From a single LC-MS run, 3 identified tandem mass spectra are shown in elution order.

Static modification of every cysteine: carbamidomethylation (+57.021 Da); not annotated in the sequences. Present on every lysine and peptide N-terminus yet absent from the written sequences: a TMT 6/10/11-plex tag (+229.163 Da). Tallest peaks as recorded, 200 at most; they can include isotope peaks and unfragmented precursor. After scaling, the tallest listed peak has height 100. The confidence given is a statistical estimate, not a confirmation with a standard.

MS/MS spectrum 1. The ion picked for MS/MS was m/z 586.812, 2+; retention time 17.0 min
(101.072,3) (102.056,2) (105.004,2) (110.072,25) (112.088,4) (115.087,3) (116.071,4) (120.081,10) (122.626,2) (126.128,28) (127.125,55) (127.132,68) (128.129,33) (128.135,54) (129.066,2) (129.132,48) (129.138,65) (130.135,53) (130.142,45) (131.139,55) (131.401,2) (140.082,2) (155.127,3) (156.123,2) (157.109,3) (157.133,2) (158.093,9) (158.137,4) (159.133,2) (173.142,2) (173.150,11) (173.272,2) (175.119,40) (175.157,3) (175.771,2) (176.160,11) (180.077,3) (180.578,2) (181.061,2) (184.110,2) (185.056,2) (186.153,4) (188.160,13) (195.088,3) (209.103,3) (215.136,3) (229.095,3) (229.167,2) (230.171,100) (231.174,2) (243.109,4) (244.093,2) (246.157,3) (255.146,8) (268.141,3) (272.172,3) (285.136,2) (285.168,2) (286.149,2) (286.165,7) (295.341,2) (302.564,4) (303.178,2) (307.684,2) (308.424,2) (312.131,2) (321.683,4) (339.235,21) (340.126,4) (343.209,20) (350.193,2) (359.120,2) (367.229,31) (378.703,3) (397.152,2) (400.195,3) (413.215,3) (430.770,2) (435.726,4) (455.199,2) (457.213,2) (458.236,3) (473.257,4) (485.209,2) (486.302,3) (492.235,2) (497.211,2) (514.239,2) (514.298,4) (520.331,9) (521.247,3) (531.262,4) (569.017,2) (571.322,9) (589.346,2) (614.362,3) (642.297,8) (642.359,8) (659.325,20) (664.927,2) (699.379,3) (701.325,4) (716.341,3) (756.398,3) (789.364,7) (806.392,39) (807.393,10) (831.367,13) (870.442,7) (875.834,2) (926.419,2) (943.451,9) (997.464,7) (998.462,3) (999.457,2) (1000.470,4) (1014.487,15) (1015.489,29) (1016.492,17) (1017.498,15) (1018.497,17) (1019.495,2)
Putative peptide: HFGAGGNQR
Chance of being right: 0.99
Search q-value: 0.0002; Order not shown by the fragments: none
Peak labels: 101.07 is Q immonium; 110.07 is H immonium; 112.09 is R-17 immonium; 120.08 is F immonium; 126.13 is tag reporter; 127.13 is tag reporter; 127.13 is tag reporter; 128.13 is tag reporter; 128.14 is tag reporter; 129.13 is tag reporter; 129.14 is tag reporter; 130.14 is tag reporter; 130.14 is tag reporter; 131.14 is tag reporter; 157.11 is y1-18; 158.09 is y1-17; 175.12 is y1; 229.10 is int. GGN; 230.17 is intact tag; 231.17 is intact tag+i; 243.11 is int. GAGG; 285.17 is y2-18; 286.15 is y2-17; 303.18 is y2; 321.68 is b4^2; 339.24 is a1; 350.19 is b5^2; 367.23 is b1; 378.70 is b6^2; 400.20 is y3-17; 435.73 is b7^2; 457.21 is y4-17; 486.30 is a2; 514.24 is y5-17; 514.30 is b2; 531.26 is y5; 571.32 is b3; 614.36 is a4; 642.30 is y7-17; 642.36 is b4; 659.33 is y7; 699.38 is b5; 756.40 is b6; 789.36 is y8-17; 806.39 is y8; 807.39 is y8+i; 870.44 is b7

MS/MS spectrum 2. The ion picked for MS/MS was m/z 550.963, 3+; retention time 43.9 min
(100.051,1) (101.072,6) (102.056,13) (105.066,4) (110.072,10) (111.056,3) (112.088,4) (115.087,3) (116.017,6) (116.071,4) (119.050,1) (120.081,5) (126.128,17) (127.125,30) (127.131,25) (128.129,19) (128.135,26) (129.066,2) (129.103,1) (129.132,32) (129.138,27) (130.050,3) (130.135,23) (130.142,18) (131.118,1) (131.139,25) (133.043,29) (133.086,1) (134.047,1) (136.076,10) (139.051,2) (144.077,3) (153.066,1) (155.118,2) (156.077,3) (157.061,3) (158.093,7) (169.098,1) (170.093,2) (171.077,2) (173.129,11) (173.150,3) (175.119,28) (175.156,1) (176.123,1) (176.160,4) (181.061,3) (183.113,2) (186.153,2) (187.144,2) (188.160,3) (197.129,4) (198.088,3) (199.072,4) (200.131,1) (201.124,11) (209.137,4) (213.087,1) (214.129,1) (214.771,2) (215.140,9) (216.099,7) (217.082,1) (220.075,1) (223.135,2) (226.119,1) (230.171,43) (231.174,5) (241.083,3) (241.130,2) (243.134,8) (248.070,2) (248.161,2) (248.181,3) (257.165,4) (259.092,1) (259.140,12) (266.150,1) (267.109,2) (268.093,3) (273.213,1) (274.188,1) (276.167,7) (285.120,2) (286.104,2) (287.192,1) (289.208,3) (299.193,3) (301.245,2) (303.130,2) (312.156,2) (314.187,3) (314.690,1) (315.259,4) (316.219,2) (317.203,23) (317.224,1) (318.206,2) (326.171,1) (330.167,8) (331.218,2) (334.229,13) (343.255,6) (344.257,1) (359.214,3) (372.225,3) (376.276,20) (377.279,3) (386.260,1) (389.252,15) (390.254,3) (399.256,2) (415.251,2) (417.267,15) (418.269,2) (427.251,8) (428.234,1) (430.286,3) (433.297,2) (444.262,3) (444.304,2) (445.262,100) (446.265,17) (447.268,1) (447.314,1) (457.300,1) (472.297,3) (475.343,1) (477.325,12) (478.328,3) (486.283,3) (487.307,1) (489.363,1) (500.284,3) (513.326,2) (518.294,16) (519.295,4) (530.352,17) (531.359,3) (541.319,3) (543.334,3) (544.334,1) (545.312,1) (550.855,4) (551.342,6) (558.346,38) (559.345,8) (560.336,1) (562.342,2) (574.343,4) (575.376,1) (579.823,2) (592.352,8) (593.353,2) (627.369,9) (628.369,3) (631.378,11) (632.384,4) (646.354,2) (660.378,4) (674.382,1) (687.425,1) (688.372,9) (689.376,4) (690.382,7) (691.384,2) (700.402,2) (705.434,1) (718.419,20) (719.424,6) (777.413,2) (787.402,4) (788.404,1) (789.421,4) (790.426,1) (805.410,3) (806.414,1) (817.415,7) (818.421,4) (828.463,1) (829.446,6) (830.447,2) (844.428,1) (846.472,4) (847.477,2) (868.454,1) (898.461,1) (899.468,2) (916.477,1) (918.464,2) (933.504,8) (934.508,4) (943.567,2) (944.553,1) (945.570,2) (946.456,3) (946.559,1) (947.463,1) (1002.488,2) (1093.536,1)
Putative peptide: SQLCSQSLEITR
Chance of being right: 0.99
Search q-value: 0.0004; Order not shown by the fragments: Q6-S7
Peak labels: 101.07 is Q immonium; 102.06 is E immonium; 112.09 is R-17 immonium; 126.13 is tag reporter; 127.13 is tag reporter; 127.13 is tag reporter; 128.13 is tag reporter; 128.14 is tag reporter; 129.13 is tag reporter; 129.14 is tag reporter; 130.14 is tag reporter; 130.14 is tag reporter; 131.14 is tag reporter; 133.04 is C(cam) immonium; 134.05 is C(cam) immonium+i; 158.09 is y1-17; 173.13 is int. SL-28; 175.12 is y1; 176.12 is y1+i; 183.11 is int. SL-18; 187.14 is int. IT-28; 197.13 is int. IT-18; 198.09 is int. SQ-18; 201.12 is int. SL; 215.14 is int. IT; 216.10 is int. SQ; 220.08 is int. CS-28; 230.17 is intact tag; 231.17 is intact tag+i; 243.13 is int. LE; 248.07 is int. CS; 259.14 is y2-17; 276.17 is y2; 285.12 is int. SQS-18; 289.21 is a1; 303.13 is int. SQS; 312.16 is int. SLE-18; 317.20 is b1; 318.21 is b1+i; 330.17 is int. SLE; 372.23 is y3-17; 389.25 is y3; 390.25 is y3+i; 417.27 is a2; 418.27 is a2+i; 427.25 is b2-18; 428.23 is b2-17; 445.26 is b2; 446.27 is b2+i; 447.27 is b2+2i; 500.28 is y4-18; 518.29 is y4; 519.30 is y4+i; 530.35 is a3; 531.36 is a3+i; 541.32 is b3-17; 558.35 is b3; 559.35 is b3+i; 631.38 is y5; 632.38 is y5+i; 700.40 is y6-18; 777.41 is a5; 787.40 is b5-18; 788.40 is b5-18+i; 805.41 is b5; 806.41 is b5+i; 828.46 is y7-18; 829.45 is y7-17; 830.45 is y7-17+i; 846.47 is y7; 847.48 is y7+i; 916.48 is y8-17; 933.50 is y8; 934.51 is y8+i; 1002.49 is b7-18; 1093.54 is y9

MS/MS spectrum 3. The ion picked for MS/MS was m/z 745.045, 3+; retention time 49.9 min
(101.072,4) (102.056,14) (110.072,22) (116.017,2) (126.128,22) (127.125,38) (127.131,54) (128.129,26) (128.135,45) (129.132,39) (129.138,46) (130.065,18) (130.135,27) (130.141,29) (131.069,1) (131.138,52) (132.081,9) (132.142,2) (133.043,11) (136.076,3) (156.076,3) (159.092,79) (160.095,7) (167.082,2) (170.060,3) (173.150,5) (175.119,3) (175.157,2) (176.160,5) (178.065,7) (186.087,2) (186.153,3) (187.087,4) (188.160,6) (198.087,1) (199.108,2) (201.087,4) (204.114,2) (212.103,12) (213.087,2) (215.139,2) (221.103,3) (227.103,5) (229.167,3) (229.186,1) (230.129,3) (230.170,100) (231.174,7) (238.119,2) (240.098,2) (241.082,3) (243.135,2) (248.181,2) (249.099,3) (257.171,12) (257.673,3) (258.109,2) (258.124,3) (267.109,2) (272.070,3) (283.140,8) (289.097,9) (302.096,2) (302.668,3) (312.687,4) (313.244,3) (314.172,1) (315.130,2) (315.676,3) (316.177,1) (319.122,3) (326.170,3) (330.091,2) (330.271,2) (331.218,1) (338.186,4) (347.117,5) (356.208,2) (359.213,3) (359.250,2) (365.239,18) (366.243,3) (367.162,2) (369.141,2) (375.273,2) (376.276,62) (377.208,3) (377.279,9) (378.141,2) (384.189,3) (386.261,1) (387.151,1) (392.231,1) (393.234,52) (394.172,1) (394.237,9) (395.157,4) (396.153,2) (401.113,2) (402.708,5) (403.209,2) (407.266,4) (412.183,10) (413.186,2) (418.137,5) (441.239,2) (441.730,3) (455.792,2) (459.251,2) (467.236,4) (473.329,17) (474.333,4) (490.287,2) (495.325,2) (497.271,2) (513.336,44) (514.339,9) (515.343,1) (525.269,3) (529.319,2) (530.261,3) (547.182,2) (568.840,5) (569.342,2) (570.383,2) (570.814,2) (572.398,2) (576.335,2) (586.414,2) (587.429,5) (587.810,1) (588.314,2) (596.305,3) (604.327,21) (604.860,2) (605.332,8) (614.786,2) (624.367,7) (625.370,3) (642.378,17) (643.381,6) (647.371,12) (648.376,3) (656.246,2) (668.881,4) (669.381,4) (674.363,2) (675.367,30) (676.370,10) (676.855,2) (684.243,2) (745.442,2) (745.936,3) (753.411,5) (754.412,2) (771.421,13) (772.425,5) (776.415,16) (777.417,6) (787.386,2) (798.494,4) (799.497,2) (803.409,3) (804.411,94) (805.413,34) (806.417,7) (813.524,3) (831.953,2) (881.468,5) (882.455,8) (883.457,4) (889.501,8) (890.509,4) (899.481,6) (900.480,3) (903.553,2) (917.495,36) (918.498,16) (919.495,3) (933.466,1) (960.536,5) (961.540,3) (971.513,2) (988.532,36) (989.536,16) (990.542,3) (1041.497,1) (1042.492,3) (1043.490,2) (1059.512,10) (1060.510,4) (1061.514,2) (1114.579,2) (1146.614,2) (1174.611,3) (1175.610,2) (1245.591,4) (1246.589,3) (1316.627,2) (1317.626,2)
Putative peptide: YPNAELAWCQEEHK
Chance of being right: 0.99
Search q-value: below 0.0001; Order not shown by the fragments: none
Peak labels: 101.07 is Q immonium; 102.06 is E immonium; 110.07 is H immonium; 126.13 is tag reporter; 127.13 is tag reporter; 127.13 is tag reporter; 128.13 is tag reporter; 128.14 is tag reporter; 129.13 is tag reporter; 129.14 is tag reporter; 130.14 is tag reporter; 130.14 is tag reporter; 131.14 is tag reporter; 132.14 is tag reporter+i; 133.04 is C(cam) immonium; 136.08 is Y immonium; 159.09 is W immonium; 160.10 is W immonium+i; 186.09 is int. NA; 201.09 is int. AE; 212.10 is int. PN; 215.14 is int. EL-28; 230.13 is int. AW-28; 230.17 is intact tag; 231.17 is intact tag+i; 240.10 is int. QE-18; 243.14 is int. EL; 249.10 is int. EH-18; 257.17 is y2^2; 257.67 is y2^2+i; 258.11 is int. QE; 258.12 is int. AW; 267.11 is int. EH; 283.14 is int. PNA; 289.10 is int. CQ; 312.69 is y3-18^2; 314.17 is int. AEL; 315.13 is int. NAE; 319.12 is int. WC-28; 347.12 is int. WC; 359.25 is y1-17; 365.24 is a1; 366.24 is a1+i; 369.14 is int. QEE-18; 376.28 is y1; 377.21 is y4-18^2; 377.28 is y1+i; 378.14 is int. EEH-18; 387.15 is int. QEE; 393.23 is b1; 394.24 is b1+i; 396.15 is int. EEH; 412.18 is int. PNAE; 413.19 is int. PNAE+i; 418.14 is int. CQE; 441.24 is y5-18^2; 441.73 is y5-17^2; 490.29 is b2; 495.33 is y2-18; 513.34 is y2; 514.34 is y2+i; 515.34 is y2+2i; 525.27 is int. PNAEL; 530.26 is y6^2; 547.18 is int. CQEE; 576.34 is a3; 596.31 is int. PNAELA; 604.33 is b3; 605.33 is b3+i; 614.79 is y7-17^2; 624.37 is y3-18; 625.37 is y3-18+i; 642.38 is y3; 643.38 is y3+i; 647.37 is a4; 648.38 is a4+i; 675.37 is b4; 676.37 is b4+i; 753.41 is y4-18; 754.41 is y4-18+i; 771.42 is y4; 772.43 is y4+i; 776.42 is a5; 777.42 is a5+i; 787.39 is b5-17; 804.41 is b5; 805.41 is b5+i; 806.42 is b5+2i; 881.47 is y5-18; 882.46 is y5-17; 883.46 is y5-17+i; 889.50 is a6; 890.51 is a6+i; 899.48 is y5; 900.48 is y5+i; 917.50 is b6; 918.50 is b6+i; 919.50 is b6+2i; 960.54 is a7; 961.54 is a7+i; 971.51 is b7-17; 988.53 is b7; 989.54 is b7+i; 990.54 is b7+2i; 1041.50 is y6-18; 1042.49 is y6-17; 1043.49 is y6-17+i; 1059.51 is y6; 1060.51 is y6+i; 1061.51 is y6+2i; 1146.61 is a8; 1174.61 is b8; 1175.61 is b8+i; 1245.59 is y7; 1246.59 is y7+i; 1316.63 is y8; 1317.63 is y8+i

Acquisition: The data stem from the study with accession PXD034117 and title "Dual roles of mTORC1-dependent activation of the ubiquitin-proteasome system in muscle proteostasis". The biological material was derived from Mus musculus. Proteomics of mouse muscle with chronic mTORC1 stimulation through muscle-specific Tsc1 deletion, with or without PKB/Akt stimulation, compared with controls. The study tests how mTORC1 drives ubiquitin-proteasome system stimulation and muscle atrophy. Sample details: material: skeletal muscle. The protein sample was treated with trypsin for digestion. Acquired on Q Exactive HF.